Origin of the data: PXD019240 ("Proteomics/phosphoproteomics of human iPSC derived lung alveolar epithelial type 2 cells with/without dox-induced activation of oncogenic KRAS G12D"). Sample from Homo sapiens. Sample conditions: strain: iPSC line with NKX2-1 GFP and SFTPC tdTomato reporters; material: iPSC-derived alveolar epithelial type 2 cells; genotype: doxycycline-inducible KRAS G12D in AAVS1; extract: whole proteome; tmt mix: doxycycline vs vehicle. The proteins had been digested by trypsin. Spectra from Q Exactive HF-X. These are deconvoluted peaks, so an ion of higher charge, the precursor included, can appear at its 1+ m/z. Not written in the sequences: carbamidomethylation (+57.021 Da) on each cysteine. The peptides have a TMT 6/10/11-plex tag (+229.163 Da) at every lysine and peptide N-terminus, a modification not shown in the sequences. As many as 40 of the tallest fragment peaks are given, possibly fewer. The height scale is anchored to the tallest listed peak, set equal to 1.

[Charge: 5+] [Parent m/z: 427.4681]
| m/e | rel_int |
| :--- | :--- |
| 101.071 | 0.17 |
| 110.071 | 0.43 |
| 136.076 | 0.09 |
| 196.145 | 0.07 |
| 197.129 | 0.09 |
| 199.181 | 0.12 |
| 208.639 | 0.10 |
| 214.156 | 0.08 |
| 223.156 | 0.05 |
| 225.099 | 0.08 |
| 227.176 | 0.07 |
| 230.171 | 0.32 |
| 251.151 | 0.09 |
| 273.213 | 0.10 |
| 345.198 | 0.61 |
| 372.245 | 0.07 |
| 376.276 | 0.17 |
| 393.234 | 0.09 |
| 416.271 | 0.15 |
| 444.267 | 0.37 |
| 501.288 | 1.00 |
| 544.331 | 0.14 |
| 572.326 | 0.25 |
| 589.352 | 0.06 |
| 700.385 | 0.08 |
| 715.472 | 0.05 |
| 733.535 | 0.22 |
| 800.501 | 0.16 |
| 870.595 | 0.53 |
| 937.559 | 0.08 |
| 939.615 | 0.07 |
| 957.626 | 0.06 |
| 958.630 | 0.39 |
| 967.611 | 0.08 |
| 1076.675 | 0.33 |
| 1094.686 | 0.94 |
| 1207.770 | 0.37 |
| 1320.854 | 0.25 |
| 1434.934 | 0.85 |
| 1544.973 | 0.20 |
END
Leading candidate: DVGAQILLHSHKK, firm, 99%
Modified residues: only the fixed ones; Precursor mass error: +0.1 ppm; Bond coverage: 12 of 12
Ions assigned:
376.276 y1
733.535 y2
870.595 y3
957.626 y4
1094.686 y5
1207.770 y6
1320.854 y7
345.198 b1
444.267 b2
501.288 b3
572.326 b4
700.385 b5
939.615 y4-18
1076.675 y5-18
1544.973 y9-17
416.271 a2
544.331 a4
199.181 internal-IL-28
223.156 internal-LH-28
225.099 internal-HS
227.176 internal-IL
251.151 internal-LH
101.071 immonium Q
110.071 immonium H
230.171 whole tag